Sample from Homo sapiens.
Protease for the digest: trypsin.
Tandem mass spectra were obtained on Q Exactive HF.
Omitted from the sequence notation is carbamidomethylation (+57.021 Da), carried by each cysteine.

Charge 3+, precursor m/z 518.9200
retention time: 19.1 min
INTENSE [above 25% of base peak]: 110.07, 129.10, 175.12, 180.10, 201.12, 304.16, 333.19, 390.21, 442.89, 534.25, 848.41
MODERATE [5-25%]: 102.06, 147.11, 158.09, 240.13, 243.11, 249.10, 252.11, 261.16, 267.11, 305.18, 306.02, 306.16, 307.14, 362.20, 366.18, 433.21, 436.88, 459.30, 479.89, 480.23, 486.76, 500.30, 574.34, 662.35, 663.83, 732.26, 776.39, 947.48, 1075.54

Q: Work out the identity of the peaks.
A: y1 = 175.12, y2 = 304.16, y3 = 433.21, y4 = 534.25, y5 = 662.35, y7 = 848.41, y8 = 947.48, y9 = 1075.54, y11^2+ = 663.83, y11^3+ = 442.89, b3 = 366.18, y1-NH3 = 158.09, a2 = 201.12, internal NQ = 243.11, internal EH-H2O = 249.10, internal HN = 252.11, internal EH = 267.11, imm E = 102.06, imm H = 110.07

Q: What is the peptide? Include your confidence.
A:
1. VEHNQVGEKTEER 99%